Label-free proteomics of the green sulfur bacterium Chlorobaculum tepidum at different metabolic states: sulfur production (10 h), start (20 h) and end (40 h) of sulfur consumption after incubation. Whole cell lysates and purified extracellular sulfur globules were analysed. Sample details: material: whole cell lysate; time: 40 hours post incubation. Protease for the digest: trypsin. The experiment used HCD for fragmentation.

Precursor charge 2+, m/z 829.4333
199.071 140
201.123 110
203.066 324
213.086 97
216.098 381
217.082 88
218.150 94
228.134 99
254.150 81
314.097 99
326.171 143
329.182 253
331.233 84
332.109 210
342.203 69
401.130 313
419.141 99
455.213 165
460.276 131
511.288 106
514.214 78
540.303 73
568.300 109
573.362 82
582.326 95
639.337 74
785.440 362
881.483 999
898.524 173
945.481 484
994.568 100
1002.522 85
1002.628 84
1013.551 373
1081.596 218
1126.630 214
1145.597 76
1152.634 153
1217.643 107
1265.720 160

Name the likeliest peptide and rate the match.
SDESLLDLPDLELAK (high)

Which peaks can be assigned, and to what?
199.071 [internal-ES-H2O]; 201.123 [y2-NH3]; 203.066 [b2]; 213.086 [internal-PD]; 217.082 [internal-ES]; 218.150 [y2]; 314.097 [b3-H2O]; 326.171 [internal-DLP]; 331.233 [y3]; 332.109 [b3]; 342.203 [internal-LLD]; 401.130 [b4-H2O]; 419.141 [b4]; 455.213 [internal-PDLE]; 460.276 [y4]; 514.214 [b5-H2O]; 568.300 [internal-PDLEL]; 573.362 [y5]; 639.337 [internal-PDLELA]; 785.440 [y7]; 898.524 [y8]; 1013.551 [y9]; 1126.630 [y10]

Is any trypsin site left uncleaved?
None.

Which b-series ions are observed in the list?
b2, b3 and b4.